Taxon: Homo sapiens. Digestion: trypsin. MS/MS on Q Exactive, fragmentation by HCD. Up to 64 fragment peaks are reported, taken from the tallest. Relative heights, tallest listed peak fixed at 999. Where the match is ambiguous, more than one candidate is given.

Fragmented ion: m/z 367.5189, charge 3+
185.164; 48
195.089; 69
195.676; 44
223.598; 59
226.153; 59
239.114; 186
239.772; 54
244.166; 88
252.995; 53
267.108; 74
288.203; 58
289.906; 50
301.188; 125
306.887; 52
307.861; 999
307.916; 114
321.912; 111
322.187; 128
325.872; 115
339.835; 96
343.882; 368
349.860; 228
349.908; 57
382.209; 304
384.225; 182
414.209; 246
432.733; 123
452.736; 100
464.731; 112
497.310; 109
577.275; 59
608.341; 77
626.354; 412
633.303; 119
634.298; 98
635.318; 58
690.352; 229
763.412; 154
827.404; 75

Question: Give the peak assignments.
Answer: 244.166: y2 +PK; 301.188: y3 +G; 690.352: y6 +EIM(ox); 827.404: y7 +H; 414.209: y7++; 464.731: y8++ +T; 384.225: y4-CH4SO; 497.310: y5-CH4SO; 626.354: y6-CH4SO; 763.412: y7-CH4SO; 382.209: y7-CH4SO++; 432.733: y8-CH4SO++; 635.318: b6-H2O

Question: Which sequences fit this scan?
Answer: ATTHEIM(ox)GPK
Confidence: 0.99
Could also be: none

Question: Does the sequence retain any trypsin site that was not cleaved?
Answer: Zero.

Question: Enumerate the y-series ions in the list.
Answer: y2, y3, y6, y7 and y8.

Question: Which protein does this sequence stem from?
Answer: Phosphatidylinositol-binding clathrin assembly protein (PICALM, Q13492), residues 29 to 38.

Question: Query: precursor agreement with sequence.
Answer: The m/z calculates to 367.5183, so the error is +1.5 ppm.